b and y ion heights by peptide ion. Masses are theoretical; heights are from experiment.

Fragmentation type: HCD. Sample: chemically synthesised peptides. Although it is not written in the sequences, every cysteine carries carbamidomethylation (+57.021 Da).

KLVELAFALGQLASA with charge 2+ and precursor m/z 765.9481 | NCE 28
177.09(647)[y2] 242.19(50)[b2] 248.12(288)[y3] 341.25(182)[b3] 361.21(205)[y4] 401.25(22)[b7^2] 436.77(227)[b8^2] 470.30(154)[b4] 489.27(56)[y5] 493.31(370)[b9^2]
521.82(263)[b10^2] 546.29(170)[y6] 583.38(349)[b5] 585.85(862)[b11^2] 642.39(830)[b12^2] 654.42(492)[b6] 659.37(174)[y7] 677.91(181)[b13^2] 721.42(119)[b14^2] 730.41(149)[y8]
801.49(430)[b7] 872.52(779)[b8] 877.48(85)[y9] 948.51(36)[y10] 985.61(686)[b9] 1042.63(250)[b10] 1061.60(14)[y11] 1170.69(999)[b11] 1190.64(13)[y12] 1283.77(284)[b12]
1354.81(147)[b13]

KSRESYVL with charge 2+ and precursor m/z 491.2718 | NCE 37
132.10(393)[y1] 231.17(156)[y2] 251.14(9)[b4^2] 294.66(73)[b5^2] 372.24(62)[b3] 376.19(337)[b6^2] 425.72(87)[b7^2] 501.28(49)[b4] 588.31(181)[b5] 751.37(999)[b6]
766.41(19)[y6] 850.44(204)[b7] 853.44(170)[y7]

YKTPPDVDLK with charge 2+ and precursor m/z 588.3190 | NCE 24
147.11(30)[y1] 260.20(187)[y2] 292.17(836)[b2] 392.22(25)[y7^2] 393.21(434)[b3] 442.74(14)[y8^2] 474.29(49)[y4] 506.79(90)[y9^2] 589.32(53)[y5] 686.37(52)[y6]
702.35(36)[b6] 783.42(920)[y7] 884.47(999)[y8] 916.44(139)[b8] 1029.53(25)[b9]

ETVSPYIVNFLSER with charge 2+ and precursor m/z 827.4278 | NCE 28
175.12(61)[y1] 231.10(135)[b2] 304.16(32)[y2] 330.17(125)[b3] 391.19(136)[y3] 417.20(191)[b4] 504.28(101)[y4] 514.25(9)[b5] 619.33(635)[y10^2] 651.35(111)[y5]
662.85(284)[y11^2] 677.31(14)[b6] 712.38(12)[y12^2] 765.39(366)[y6] 790.40(47)[b7] 864.46(609)[y7] 889.47(13)[b8] 977.54(301)[y8] 1140.60(138)[y9] 1237.66(999)[y10]
1324.69(295)[y11] 1423.76(41)[y12]